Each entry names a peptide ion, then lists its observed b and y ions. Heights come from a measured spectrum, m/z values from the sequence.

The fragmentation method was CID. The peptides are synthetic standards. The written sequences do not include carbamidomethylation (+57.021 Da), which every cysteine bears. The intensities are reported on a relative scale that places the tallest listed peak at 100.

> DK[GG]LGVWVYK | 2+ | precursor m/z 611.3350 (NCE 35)
264.642 1 b4++
310.176 47 y2
314.177 2 b5++
358.172 26 b2
376.211 6 y6++
407.216 2 b6++
409.245 23 y3
456.751 2 b7++
471.256 64 b3
528.278 7 b4
538.282 2 b8++
553.821 95 y8++
595.324 65 y4
627.346 31 b5
694.392 10 y5
751.414 100 y6
813.425 18 b6
864.498 87 y7
912.494 52 b7
1075.557 18 b8

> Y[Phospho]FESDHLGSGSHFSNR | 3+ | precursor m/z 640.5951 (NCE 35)
262.135 1 y4++
289.162 2 y2
330.664 12 y5++
374.180 8 y6++
376.194 17 y3
391.105 37 b2
402.691 7 y7++
430.137 2 b6++
446.207 7 y8++
474.718 33 y9++
486.679 2 b7++
520.148 7 b3
523.262 48 y4
531.260 25 y10++
587.216 6 b10++
599.789 56 y11++
607.180 4 b4
630.732 34 b11++
657.303 16 y12++
660.321 12 y5
699.262 14 b12++
700.819 100 y13++
722.207 4 b5
747.353 19 y6
765.340 83 y14++
772.796 8 b13++
804.375 7 y7
816.312 1 b14++
838.874 11 y15++
859.266 13 b6
873.333 6 b15++
891.407 4 y8
948.428 19 y9
972.350 13 b7
1029.371 4 b8
1061.512 5 y10
1116.403 2 b9
1173.425 1 b10
1260.457 1 b11

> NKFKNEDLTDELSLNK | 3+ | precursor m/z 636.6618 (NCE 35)
231.140 2 y4++
243.145 23 b2
261.156 26 y2
287.682 3 y5++
316.679 5 b5++
374.240 22 y3
381.201 8 b6++
390.214 25 b3
409.716 8 y7++
438.714 17 b7++
460.240 34 y8++
461.272 82 y4
495.256 62 b8++
516.782 17 y9++
518.309 9 b4
545.780 75 b9++
574.356 75 y5
603.293 55 b10++
667.815 48 b11++
695.838 9 y12++
703.398 49 y6
724.357 80 b12++
761.394 26 b6
767.873 28 b13++
818.425 100 y7
824.415 68 b14++
833.420 40 y14++
876.421 38 b7
897.468 11 y15++
919.473 74 y8
989.505 22 b8
1032.557 9 y9
1090.553 5 b9
1147.584 3 y10
1205.580 8 b10
1276.627 2 y11

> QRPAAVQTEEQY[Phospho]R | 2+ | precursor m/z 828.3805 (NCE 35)
285.167 2 b2
418.149 8 y2
453.257 2 b4
517.203 1 y7++
524.294 1 b5
546.207 10 y3
555.781 3 b10++
566.737 5 y8++
602.256 5 y9++
619.810 2 b11++
675.250 13 y4
686.301 14 y11++
741.325 6 b12++
751.421 5 b7
764.351 100 y12++
804.292 11 y5
852.469 2 b8
905.340 8 y6
981.511 3 b9
1033.399 9 y7
1132.467 2 y8
1203.504 5 y9
1238.612 2 b11
1274.541 1 y10
1371.594 35 y11
1481.642 1 b12

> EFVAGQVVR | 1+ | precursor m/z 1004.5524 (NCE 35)
373.256 2 y3
376.187 3 b3
447.224 4 b4
501.314 4 y4
504.245 1 b5
558.336 5 y5
629.373 5 y6
632.304 9 b6
728.441 8 y7
731.372 12 b7
830.441 5 b8
875.510 100 y8

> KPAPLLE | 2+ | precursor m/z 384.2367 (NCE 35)
148.060 48 y1
226.155 10 b2
261.145 18 y2
297.192 9 b3
310.710 14 b6++
394.245 9 b4
471.281 9 y4
507.329 33 b5
542.318 9 y5
620.413 100 b6

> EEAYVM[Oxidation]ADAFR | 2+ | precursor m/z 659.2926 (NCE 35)
259.092 4 b2
322.187 13 y2
330.130 6 b3
393.224 15 y3
413.200 8 y7++
493.193 6 b4
494.731 25 y8++
508.251 22 y4
530.250 23 y9++
579.289 49 y5
592.261 11 b5
594.771 2 y10++
726.324 100 y6
739.297 4 b6
810.334 3 b7
825.392 84 y7
925.361 3 b8
988.456 22 y8
996.398 4 b9
1059.493 18 y9
1143.466 4 b10

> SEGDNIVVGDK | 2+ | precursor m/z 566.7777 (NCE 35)
217.082 23 b2
262.140 3 y2
274.103 1 b3
319.161 32 y3
389.130 6 b4
418.230 30 y4
458.740 4 y9++
503.173 6 b5
517.298 31 y5
523.262 6 y10++
616.257 8 b6
630.382 6 y6
715.326 9 b7
744.425 12 y7
814.394 18 b8
859.452 6 y8
871.416 3 b9
916.473 100 y9
986.443 5 b10

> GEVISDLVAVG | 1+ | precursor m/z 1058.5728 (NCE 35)
714.367 2 b7
813.435 14 b8
884.472 34 b9
983.541 100 b10

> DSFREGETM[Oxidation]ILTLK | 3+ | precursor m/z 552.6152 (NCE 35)
203.066 9 b2
260.197 8 y2
346.654 2 b6++
361.245 42 y3
367.728 8 y6++
411.175 9 b7++
418.252 60 y7++
461.699 25 b8++
474.329 42 y4
482.773 2 y8++
506.236 11 b4
511.284 4 y9++
535.216 89 b9++
575.805 2 y10++
587.413 47 y5
591.758 36 b10++
635.278 9 b5
648.300 47 b11++
653.855 13 y11++
692.300 8 b6
698.824 15 b12++
727.390 100 y12++
734.448 28 y6
755.366 9 b13++
770.906 4 y13++
821.342 23 b7
835.496 17 y7
922.390 6 b8
1069.426 4 b9

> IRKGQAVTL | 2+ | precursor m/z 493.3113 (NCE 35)
233.150 50 y2
270.192 9 b2
292.187 2 b5++
327.706 3 b6++
332.218 2 y3
377.240 58 b7++
398.287 7 b3
427.764 83 b8++
436.769 34 y8++
455.309 2 b4
583.367 13 b5
654.405 14 b6
716.430 9 y7
753.473 100 b7
854.521 2 b8

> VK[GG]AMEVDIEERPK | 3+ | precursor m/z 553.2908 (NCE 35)
200.637 8 y3++
244.166 3 y2
265.158 2 y4++
329.680 3 y5++
342.214 7 b2
386.705 34 b6++
400.267 9 y3
413.251 3 b3
444.218 17 b7++
493.269 18 y8++
500.760 2 b8++
529.309 22 y4
544.291 15 b4
623.311 8 y10++
658.352 100 y5
673.334 17 b5
707.853 8 b11++
756.380 2 b12++
771.436 12 y6
772.402 25 b6
779.898 20 y12++
886.463 11 y7
887.429 31 b7
1000.513 3 b8
1129.556 1 b9